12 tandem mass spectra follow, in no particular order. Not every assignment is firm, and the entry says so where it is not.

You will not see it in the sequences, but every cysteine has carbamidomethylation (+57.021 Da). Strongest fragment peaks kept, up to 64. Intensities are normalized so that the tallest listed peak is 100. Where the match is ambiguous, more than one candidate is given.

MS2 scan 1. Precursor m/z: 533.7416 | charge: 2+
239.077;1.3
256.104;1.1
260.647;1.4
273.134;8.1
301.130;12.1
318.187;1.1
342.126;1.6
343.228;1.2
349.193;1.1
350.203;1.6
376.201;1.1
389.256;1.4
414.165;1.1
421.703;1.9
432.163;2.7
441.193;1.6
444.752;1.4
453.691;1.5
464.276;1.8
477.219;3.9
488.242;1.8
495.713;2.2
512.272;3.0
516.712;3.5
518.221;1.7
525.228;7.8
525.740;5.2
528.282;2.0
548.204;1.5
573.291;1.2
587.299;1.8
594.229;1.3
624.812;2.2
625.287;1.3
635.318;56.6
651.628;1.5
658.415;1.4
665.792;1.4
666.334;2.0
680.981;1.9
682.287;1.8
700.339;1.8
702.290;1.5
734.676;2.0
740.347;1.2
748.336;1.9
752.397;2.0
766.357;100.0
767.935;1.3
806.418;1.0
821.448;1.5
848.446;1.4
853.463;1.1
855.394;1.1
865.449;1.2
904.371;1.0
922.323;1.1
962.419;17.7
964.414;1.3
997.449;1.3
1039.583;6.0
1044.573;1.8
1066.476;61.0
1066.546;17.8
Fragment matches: 273.13 = a2, 301.13 = b2, 389.26 = y2, 414.17 = b3-H2O, 432.16 = b3, 525.23 = precursor-NH3^2, 635.32 = y4, 748.34 = y5-H2O, 766.36 = y5, 1066.48 = precursor
Possible sequences:
1. NWMDMK(hib)R (confidence 0.60)

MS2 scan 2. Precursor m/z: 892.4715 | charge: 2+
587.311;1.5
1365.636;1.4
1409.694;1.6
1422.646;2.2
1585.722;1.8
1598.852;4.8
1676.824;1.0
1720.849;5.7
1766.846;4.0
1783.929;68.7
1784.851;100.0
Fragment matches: 587.31 = y5, 1409.69 = b12, 1598.85 = y13, 1783.93 = precursor
Possible sequences:
1. ANPWEGK(hib)SLKPDSIR (confidence 0.20)
2. ANPWEGKSLK(hib)PDSIR (confidence 0.10)
The fragments leave the site open.

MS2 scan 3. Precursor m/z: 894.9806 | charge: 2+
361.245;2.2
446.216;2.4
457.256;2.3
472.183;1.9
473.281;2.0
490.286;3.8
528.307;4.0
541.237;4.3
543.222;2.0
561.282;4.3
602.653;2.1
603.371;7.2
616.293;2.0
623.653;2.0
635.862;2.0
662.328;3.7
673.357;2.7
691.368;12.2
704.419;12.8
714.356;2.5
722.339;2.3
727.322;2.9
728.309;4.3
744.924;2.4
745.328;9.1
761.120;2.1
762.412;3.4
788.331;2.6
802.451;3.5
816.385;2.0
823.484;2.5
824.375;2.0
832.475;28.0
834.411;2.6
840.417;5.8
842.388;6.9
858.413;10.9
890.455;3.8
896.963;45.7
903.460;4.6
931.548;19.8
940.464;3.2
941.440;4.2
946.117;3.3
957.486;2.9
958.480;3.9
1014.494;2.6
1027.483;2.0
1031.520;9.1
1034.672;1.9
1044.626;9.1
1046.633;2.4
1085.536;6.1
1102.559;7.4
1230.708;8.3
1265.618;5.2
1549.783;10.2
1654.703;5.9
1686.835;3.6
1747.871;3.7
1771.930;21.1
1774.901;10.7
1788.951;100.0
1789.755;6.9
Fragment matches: 361.25 = y2, 490.29 = y3, 541.24 = b6-H2O, 603.37 = y4, 704.42 = y5, 727.32 = b7-H2O, 728.31 = b7-NH3, 745.33 = b7, 832.48 = y7, 858.41 = b8, 931.55 = y8, 957.49 = b9, 1014.49 = b10, 1044.63 = y9, 1085.54 = b11, 1230.71 = y10, 1788.95 = precursor
Possible sequences:
1. GSVNSNWIVGATLEK(hib)K (confidence 0.85)
2. GSVNSNWIVGATLEKK(hib) (confidence 0.05)
The fragments leave the site open.

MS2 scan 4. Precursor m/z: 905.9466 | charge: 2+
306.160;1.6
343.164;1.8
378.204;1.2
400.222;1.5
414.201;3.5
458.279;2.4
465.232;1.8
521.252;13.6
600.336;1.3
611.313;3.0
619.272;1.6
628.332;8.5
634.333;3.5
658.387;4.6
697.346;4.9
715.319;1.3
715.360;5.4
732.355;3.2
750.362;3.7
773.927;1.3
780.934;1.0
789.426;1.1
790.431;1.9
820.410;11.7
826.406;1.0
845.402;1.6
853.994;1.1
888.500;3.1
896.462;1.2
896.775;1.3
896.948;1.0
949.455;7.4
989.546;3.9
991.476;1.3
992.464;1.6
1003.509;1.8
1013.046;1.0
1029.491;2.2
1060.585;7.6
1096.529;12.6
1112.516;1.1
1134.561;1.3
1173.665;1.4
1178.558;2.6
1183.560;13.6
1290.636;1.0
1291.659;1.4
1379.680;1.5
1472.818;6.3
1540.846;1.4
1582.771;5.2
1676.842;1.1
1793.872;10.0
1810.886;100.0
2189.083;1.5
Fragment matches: 306.16 = y2, 343.16 = b3, 400.22 = internal NAK(hib), 414.20 = b4, 521.25 = y4, 600.34 = a5, 611.31 = b5-NH3, 628.33 = b5, 634.33 = y5, 697.35 = b6-H2O, 715.36 = b6, 820.41 = y6, 845.40 = b7-NH3, 896.95 = precursor-H2O^2, 949.46 = y7, 991.48 = b8, 1096.53 = y8, 1183.56 = y9, 1290.64 = b10, 1379.68 = y10-H2O, 1582.77 = y12, 1810.89 = precursor
Possible sequences:
1. IDNAK(hib)SFEWLSQMR (confidence 0.90)

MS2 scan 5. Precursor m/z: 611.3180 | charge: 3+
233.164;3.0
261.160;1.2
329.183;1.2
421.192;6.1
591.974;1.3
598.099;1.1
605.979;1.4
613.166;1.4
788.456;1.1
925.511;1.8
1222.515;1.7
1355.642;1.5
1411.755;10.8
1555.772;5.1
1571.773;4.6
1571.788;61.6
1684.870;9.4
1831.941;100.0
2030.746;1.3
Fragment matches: 233.16 = a2, 261.16 = b2, 329.18 = y3-H2O, 421.19 = b3, 788.46 = y6, 925.51 = y7, 1355.64 = b11-NH3, 1411.76 = y12, 1571.79 = y13, 1684.87 = y14, 1831.94 = precursor
Possible sequences:
1. FICGTQSIHK(hib)NLEAK (confidence 0.40)

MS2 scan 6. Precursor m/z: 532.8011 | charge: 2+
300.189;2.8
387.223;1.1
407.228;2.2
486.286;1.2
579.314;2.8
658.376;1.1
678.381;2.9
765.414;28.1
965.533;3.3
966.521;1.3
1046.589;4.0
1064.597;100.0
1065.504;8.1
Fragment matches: 300.19 = b2, 387.22 = b3, 407.23 = y3, 486.29 = b4, 579.31 = y5, 658.38 = b6, 678.38 = y6, 765.41 = y7, 965.53 = y8, 1064.60 = precursor
Possible sequences:
1. VK(lac)SVTAPYK (confidence 0.90)

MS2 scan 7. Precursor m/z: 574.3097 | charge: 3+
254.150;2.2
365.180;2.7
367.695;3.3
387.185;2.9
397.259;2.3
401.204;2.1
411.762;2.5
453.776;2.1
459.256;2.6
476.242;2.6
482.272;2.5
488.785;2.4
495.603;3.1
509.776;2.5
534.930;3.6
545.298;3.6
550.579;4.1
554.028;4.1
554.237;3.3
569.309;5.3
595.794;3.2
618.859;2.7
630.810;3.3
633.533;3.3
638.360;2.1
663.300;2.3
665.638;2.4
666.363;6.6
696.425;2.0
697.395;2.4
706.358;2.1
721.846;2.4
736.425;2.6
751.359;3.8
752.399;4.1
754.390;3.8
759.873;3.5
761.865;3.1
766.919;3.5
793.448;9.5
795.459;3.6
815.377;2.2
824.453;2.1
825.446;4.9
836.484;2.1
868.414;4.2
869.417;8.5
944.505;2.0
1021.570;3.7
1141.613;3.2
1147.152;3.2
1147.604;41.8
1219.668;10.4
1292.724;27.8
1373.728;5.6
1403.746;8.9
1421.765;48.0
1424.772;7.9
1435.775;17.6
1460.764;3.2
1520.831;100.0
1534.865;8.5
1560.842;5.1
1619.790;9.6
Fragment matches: 387.19 = internal GK(hib)D, 401.20 = internal EGK(hib), 453.78 = y8^2, 638.36 = y11-NH3^2, 752.40 = y13-NH3^2, 793.45 = y7, 815.38 = b7, 825.45 = y14^2, 1021.57 = y9, 1292.72 = y11, 1403.75 = y12-H2O, 1421.77 = y12, 1520.83 = y13
Possible sequences:
1. AEVEGK(hib)DLPEHAVLK (confidence 0.90)

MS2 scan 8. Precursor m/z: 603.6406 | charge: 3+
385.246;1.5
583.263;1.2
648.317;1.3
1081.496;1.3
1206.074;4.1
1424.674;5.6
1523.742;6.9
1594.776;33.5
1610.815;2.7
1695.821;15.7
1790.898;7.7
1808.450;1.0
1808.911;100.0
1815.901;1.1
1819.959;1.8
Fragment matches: 385.25 = b4, 648.32 = y9^2, 1081.50 = y8, 1424.67 = y10, 1523.74 = y11, 1594.78 = y12, 1695.82 = y13, 1808.91 = precursor
Possible sequences:
1. LTAVEK(hib)DRLDYEDR (confidence 0.40)

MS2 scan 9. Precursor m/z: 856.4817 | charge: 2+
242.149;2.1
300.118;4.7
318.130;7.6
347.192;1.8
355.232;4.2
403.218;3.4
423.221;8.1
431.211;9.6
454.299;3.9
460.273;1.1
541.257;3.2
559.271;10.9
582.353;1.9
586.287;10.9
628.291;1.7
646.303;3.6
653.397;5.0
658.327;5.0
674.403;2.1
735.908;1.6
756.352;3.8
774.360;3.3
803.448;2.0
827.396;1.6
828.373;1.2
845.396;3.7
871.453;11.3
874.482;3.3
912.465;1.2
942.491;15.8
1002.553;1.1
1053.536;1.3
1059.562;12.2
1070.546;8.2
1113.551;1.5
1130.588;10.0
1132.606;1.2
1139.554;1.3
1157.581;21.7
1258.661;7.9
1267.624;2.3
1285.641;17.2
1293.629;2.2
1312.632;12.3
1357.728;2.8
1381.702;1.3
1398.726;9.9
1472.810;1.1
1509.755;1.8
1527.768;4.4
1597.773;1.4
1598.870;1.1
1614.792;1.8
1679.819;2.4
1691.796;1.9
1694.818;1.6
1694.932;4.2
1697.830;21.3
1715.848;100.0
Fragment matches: 242.15 = b2, 347.19 = y3, 355.23 = b3, 454.30 = b4, 460.27 = y4, 582.35 = b5, 653.40 = b6, 674.40 = y5, 735.91 = y13^2, 803.45 = y6, 874.48 = y7, 1002.55 = y8, 1059.56 = y9, 1130.59 = y10, 1258.66 = y11, 1357.73 = y12, 1598.87 = y14
Possible sequences:
1. LQLVQAGQAEK(hib)LAEK (confidence 0.90)

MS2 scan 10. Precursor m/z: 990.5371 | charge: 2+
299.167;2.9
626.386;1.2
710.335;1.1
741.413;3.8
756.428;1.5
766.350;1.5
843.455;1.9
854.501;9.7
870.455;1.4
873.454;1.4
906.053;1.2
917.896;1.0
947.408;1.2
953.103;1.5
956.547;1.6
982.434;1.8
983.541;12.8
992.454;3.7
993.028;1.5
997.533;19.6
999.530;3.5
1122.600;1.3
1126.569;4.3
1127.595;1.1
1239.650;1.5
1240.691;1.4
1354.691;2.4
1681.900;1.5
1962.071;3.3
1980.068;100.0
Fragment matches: 299.17 = b3, 626.39 = b5, 741.41 = b6, 756.43 = y8, 843.46 = y9, 854.50 = b7, 983.54 = b8, 997.53 = y11, 1126.57 = y12, 1239.65 = y13, 1354.69 = y14, 1681.90 = y16, 1980.07 = precursor
Possible sequences:
1. GQIIK(hib)DIEPGSPAEAAGLK (confidence 0.40)

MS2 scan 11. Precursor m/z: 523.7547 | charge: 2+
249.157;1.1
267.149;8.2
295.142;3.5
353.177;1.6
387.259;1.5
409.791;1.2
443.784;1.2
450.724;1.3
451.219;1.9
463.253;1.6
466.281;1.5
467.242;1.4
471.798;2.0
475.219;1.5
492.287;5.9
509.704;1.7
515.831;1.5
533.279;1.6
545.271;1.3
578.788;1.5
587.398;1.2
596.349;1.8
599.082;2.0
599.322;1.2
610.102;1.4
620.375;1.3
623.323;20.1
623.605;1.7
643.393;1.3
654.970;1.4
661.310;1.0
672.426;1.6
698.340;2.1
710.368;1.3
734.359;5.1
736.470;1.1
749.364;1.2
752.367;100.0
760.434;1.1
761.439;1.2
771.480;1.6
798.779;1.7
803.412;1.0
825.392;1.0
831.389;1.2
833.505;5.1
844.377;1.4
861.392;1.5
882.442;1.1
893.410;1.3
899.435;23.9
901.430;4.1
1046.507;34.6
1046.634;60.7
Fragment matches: 267.15 = a2, 295.14 = b2, 475.22 = internal EMK(hib), 492.29 = y3, 623.32 = y4, 734.36 = y5-H2O, 752.37 = y5, 899.44 = y6, 1046.51 = precursor
Possible sequences:
1. FFEMK(hib)MK (confidence 0.70)
2. FFEMKMK(hib) (confidence 0.20)
The fragments leave the site open.

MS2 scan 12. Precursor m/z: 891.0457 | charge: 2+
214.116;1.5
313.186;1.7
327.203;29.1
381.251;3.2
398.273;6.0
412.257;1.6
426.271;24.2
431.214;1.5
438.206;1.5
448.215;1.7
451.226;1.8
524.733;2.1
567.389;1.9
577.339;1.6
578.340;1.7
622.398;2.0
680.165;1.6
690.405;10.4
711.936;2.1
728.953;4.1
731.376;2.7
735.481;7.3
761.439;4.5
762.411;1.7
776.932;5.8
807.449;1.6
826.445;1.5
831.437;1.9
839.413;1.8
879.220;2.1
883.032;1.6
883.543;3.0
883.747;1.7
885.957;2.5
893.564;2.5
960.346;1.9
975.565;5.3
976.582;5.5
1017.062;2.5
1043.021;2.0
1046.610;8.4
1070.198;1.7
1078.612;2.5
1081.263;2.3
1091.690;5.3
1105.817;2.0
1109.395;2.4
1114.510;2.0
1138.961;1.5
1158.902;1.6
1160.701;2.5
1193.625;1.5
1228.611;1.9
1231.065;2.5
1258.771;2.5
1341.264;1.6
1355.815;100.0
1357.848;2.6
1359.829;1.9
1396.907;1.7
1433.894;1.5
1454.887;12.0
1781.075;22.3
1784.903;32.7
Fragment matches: 214.12 = b2, 327.20 = b3, 381.25 = internal PVIA, 426.27 = b4, 431.21 = internal DTLT, 622.40 = b6, 690.41 = y6, 735.48 = b7, 761.44 = y7, 975.57 = y8, 1046.61 = y9, 1091.69 = b10, 1258.77 = y11, 1355.82 = y12, 1454.89 = y13, 1781.08 = precursor
Possible sequences:
1. VNIVPVIAK(hib)ADTLTLK (confidence 0.90)

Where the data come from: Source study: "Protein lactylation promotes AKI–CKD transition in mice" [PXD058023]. The sample comes from Mus musculus. The digest was prepared with trypsin. For these measurements the instrument was timsTOF Pro. The peak lists were processed by MaxQuant, which moves fragments of known charge to their 1+ m/z.